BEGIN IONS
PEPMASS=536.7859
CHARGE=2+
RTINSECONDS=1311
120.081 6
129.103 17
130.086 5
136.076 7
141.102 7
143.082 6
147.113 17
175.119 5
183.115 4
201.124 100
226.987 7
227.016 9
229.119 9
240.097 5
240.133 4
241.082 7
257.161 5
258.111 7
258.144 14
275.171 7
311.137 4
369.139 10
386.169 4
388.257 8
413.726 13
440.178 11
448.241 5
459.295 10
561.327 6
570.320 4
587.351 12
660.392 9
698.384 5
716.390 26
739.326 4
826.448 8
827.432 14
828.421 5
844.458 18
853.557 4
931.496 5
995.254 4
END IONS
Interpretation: DIQEQALQK (99%)
Theoretical neutral mass: 1071.5560 Da
Bond coverage: 7 of 8
Protein: Histone acetyltransferase KAT6A (KAT6A, Q92794)
Neutral mass: 1071.557 Da
Assignments: y1-H2O 129.103, y1-NH3 130.086, y1 147.113, a2 201.124, b2 229.119, internal QE-H2O 240.097, y2-H2O 257.161, internal QE 258.111, y2-NH3 258.144, y2 275.171, internal QEQ 386.169, y3 388.257, y7-H2O^2 413.726, y4 459.295, y5-NH3 570.320, y5 587.351, y6-H2O 698.384, y6 716.390, y7-H2O 826.448, y7-NH3 827.432, y7 844.458

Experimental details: The origin of the sample is Homo sapiens. Digestion of the proteins employed trypsin. The mass spectrometer used was Orbitrap Exploris 480, with HCD as the fragmentation method.